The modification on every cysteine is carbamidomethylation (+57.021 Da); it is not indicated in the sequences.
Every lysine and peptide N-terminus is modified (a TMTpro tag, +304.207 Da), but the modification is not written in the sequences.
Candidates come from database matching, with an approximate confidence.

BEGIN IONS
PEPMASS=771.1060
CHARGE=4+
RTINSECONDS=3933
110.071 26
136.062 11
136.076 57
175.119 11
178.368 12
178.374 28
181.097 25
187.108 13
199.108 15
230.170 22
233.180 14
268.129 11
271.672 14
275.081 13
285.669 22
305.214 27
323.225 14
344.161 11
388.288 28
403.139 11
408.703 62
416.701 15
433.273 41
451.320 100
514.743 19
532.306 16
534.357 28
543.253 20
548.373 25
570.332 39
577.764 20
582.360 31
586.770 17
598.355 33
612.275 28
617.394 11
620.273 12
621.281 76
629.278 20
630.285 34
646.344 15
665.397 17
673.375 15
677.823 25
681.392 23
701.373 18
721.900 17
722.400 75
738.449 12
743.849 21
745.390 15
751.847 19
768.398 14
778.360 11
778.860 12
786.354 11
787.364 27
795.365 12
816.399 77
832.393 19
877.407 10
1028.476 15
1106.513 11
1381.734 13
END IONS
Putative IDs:
1. QHMDPDGSSINSPTYCNQM[+15.9949]M[+15.9949]K	0.99
Mods: oxidation on M19 and oxidation on M20 | Calculated monoisotopic mass: 3080.3957 Da | Matched intensity: 62% | Cleavages seen: 13 of 20 | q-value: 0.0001
Peak assignments: 110.071: immonium H, 136.076: immonium Y, 181.097: PT-H2O internal, 199.108: PT internal, 275.081: CN internal, 285.669: b2++, 305.214: whole tag, 403.139: CNQ internal, 408.703: b4++, 433.273: b1, 451.320: y1, 514.743: b6++, 534.357: y2-CH4SO, 543.253: b7++, 570.332: b2, 577.764: b8-H2O++, 586.770: b8++, 598.355: y2, 621.281: b9-H2O++, 630.285: b9++, 673.375: a3, 677.823: b10-H2O++, 681.392: y3-CH4SO, 701.373: b3, 743.849: b11++, 745.390: y3, 778.360: b12-H2O++, 778.860: b12-H2O++ iso1, 787.364: b12++, 816.399: b4, 877.407: b14-H2O++, 1028.476: b6

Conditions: The biological source of the sample is Mus musculus. Experimental condition: material: pancreas tissue; extract: phosphopeptide enrichment (Fe-NTA). The proteins underwent trypsin digestion. Instrument: Orbitrap Fusion Lumos, HCD.